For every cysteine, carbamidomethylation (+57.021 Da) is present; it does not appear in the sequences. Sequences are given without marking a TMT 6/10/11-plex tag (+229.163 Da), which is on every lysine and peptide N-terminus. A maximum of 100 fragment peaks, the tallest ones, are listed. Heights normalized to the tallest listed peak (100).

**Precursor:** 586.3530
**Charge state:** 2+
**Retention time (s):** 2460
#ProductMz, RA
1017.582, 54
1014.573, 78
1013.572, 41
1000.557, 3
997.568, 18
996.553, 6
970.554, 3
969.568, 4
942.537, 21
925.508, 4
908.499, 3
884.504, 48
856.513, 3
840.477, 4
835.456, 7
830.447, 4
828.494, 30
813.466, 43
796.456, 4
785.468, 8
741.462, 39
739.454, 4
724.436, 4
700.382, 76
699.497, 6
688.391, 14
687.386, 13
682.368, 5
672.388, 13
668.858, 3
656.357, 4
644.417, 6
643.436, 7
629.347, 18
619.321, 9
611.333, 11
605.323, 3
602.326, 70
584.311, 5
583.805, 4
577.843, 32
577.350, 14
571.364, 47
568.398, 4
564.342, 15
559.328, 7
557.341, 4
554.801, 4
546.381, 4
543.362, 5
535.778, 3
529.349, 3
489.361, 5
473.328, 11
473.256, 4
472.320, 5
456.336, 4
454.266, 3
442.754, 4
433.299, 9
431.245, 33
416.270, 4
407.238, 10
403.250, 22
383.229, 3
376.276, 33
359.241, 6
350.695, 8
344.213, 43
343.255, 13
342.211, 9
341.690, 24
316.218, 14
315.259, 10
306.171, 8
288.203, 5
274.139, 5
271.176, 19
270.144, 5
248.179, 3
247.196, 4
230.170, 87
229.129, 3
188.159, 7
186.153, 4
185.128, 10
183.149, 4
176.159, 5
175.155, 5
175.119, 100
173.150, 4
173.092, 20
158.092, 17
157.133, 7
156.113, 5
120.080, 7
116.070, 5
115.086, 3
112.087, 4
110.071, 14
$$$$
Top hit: NSPTALALR (99%)
Chemical formula: C48[13C]4H91N14[15N]O15 | Calculated mass: 1170.6924 Da | Intensity explained: 51% | Bond coverage: 7 of 8 | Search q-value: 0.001 | Protein match: Guanine nucleotide-binding protein-like 3 (Gnl3, Q8CI11) | Residues: 310-318 | Taxon: Mus musculus | Observed mass: 1170.691 Da | Termini: one end was not made by the enzyme | Order not shown by the fragments: P3-T4
Peak annotations:
- 112.087: immonium R-NH3
- 157.133: int(AL-CO)
- 158.092: y1-NH3
- 173.092: int(TA)
- 175.119: y1
- 185.128: int(AL)
- 230.170: tag ion
- 270.144: int(PTA)
- 271.176: y2-NH3
- 288.203: y2
- 316.218: a1
- 342.211: y3-NH3
- 344.213: b1
- 359.241: y3
- 383.229: int(PTAL)
- 403.250: a2
- 431.245: b2
- 454.266: int(PTALA)
- 472.320: y4
- 543.362: y5
- 577.350: precursor-H2O²⁺
- 577.843: precursor-NH3²⁺
- 611.333: b4-H2O
- 629.347: b4
- 672.388: a5
- 682.368: b5-H2O
- 700.382: b5
- 724.436: y7-NH3
- 741.462: y7
- 785.468: a6
- 813.466: b6
- 828.494: y8
- 856.513: a7
- 884.504: b7

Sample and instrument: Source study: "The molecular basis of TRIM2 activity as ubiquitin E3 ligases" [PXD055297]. Organisms in this study: Homo sapiens and Mus musculus. Conditions of this sample: method: TMT isobaric labelling, high pH reversed-phase fractionation, nanoLC-MS/MS DDA; fraction: fraction 10. Proteins were cut into peptides with trypsin. Frag. method: HCD.